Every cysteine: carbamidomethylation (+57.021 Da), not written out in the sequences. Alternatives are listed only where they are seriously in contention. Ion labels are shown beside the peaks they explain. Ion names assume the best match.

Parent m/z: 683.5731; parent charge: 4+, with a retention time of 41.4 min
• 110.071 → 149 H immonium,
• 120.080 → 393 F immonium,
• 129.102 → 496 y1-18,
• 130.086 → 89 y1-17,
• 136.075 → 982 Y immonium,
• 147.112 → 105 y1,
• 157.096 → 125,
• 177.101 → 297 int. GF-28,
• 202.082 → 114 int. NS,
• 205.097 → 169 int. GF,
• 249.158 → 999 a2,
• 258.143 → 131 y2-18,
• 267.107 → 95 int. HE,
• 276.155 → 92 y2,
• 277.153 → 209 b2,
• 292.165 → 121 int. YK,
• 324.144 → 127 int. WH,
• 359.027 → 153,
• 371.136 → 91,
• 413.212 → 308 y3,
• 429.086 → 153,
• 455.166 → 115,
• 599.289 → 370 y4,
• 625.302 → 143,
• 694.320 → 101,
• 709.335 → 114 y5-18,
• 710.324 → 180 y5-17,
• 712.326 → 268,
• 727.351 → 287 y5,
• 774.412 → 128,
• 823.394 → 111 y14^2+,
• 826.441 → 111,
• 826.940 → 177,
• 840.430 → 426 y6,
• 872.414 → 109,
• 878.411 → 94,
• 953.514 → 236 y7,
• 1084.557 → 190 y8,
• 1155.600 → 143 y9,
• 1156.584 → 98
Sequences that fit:
1. YIYKGFESPSDNSSAMLLQWHEK via the M+1 peak: highly likely
Modifications: none | Elemental formula: C124H180N30O38S | Bonds covered: 11 of 22 | Neutral mass: 2730.263 Da (M+1 peak) | Order not shown by the fragments: Y1-I2, Y3-P9, S10-S14

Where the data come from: The sample was taken from Homo sapiens. Proteolysis: trypsin. Peptides were fragmented with HCD.